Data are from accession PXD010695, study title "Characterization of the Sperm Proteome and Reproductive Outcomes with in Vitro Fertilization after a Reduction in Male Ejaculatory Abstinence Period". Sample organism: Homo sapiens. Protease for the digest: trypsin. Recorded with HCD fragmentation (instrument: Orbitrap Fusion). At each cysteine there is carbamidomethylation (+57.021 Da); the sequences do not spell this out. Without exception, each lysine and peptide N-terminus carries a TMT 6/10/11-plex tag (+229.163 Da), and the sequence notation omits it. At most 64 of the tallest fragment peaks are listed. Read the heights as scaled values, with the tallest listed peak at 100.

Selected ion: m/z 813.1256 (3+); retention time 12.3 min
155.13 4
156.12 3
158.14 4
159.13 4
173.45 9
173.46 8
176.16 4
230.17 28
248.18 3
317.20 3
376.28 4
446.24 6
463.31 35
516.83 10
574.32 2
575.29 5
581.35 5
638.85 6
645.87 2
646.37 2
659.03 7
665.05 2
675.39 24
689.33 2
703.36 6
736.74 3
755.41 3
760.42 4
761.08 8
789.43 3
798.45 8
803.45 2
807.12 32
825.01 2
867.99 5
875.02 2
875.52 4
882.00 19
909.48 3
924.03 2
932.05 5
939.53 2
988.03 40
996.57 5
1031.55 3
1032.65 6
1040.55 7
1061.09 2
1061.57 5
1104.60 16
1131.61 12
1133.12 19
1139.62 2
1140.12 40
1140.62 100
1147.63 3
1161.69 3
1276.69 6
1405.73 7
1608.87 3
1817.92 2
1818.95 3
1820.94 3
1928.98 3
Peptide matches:
1) SEENTKEEKPDSK (confidence 0.99)
PTMs: only the fixed ones | Chemical formula: C93[13C]16H181N21[15N]4O36 | Calculated mass: 2436.3519 Da | Matched intensity: 47% | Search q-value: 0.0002 | Measured neutral mass: 2436.355 Da | Order not fixed by the main ion series: T5-K6, P10-D11
Fragment assignments: 376.28 y1+, 463.31 y2+, 675.39 y4+, 1032.65 y5+, 516.83 y5++, 1161.69 y6+, 581.35 y6++, 645.87 y7++, 875.02 y9++, 932.05 y10++, 996.57 y11++, 1061.09 y12++, 317.20 b1+, 446.24 b2+, 575.29 b3+, 689.33 b4+, 1147.63 b6+, 574.32 b6++, 1276.69 b7+, 638.85 b7++, 1405.73 b8+, 703.36 b8++, 882.00 b9++, 988.03 b11++, 1031.55 b12++, 807.12 precursor-H2O+++, 230.17 whole tag, 646.37 y7++ 13C, 875.52 y9++ 13C